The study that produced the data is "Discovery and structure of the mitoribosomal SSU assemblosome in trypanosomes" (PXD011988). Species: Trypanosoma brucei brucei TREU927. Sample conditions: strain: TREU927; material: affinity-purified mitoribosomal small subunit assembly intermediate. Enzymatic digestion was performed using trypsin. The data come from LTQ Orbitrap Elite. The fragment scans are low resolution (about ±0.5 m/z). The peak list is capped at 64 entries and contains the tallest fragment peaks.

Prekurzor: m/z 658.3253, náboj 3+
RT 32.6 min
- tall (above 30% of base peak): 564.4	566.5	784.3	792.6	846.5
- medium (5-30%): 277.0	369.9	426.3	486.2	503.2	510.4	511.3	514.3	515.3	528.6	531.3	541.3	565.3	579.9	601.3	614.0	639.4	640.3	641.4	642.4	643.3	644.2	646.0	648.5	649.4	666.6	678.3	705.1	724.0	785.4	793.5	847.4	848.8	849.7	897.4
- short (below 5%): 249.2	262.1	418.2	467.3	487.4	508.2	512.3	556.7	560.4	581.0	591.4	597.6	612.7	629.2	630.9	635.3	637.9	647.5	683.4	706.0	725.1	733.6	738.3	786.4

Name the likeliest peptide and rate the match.
1. FEIHDVRDDPALGTMTR (confident, 99%)

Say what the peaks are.
a(2) at 249.2 | b(2) at 277.0 | y(4) at 508.2 | b(9)(2+) at 564.4 | y(15)(3+) at 566.5 | b(11)-H2O(2+) at 639.4 | b(5) at 642.4 | b(11)(2+) at 648.5 | y(12)(2+) at 666.6 | y(6) at 678.3 | b(12)(2+) at 705.1 | y(13)(2+) at 724.0 | b(14)(2+) at 784.3 | y(14)(2+) at 792.6 | y(8) at 846.5 | y(8) M+1 at 847.4 | y(15)(2+) at 848.8 | b(15)(2+) at 849.7 | b(7) at 897.4

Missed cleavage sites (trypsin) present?
1, after R7.

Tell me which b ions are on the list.
b2, b5, b7, b9, b11, b12, b14 and b15.

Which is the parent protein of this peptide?
Mitochondrial RNA binding protein 1 (Tb11.55.0009, Q386Y3), residues 32 to 48.

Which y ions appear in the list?
y4, y6, y8, y12, y13, y14 and y15.